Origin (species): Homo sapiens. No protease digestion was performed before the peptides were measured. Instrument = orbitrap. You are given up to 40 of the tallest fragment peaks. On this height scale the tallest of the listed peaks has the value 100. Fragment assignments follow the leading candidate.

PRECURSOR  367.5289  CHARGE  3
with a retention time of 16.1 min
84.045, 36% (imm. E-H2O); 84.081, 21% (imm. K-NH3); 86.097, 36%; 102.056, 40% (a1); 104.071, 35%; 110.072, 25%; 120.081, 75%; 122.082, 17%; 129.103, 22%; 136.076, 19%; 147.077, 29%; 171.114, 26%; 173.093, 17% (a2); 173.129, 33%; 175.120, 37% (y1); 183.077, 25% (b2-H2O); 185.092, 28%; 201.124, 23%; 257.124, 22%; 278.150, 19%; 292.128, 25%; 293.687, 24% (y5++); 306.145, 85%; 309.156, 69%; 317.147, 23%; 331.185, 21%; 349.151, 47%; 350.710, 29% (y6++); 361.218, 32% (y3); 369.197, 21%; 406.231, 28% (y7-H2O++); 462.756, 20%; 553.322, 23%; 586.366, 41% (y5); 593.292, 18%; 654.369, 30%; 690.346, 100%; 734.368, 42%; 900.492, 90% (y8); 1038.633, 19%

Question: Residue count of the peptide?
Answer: A total of 10 residues.

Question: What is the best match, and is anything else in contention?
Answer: EAAENPKSVR
Certainty: very strong, 99%

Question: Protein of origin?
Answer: Histone-lysine N-methyltransferase NSD2 (NSD2, O96028), residues 382 to 391.

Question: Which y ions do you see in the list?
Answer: y1, y3, y5, y6 and y8.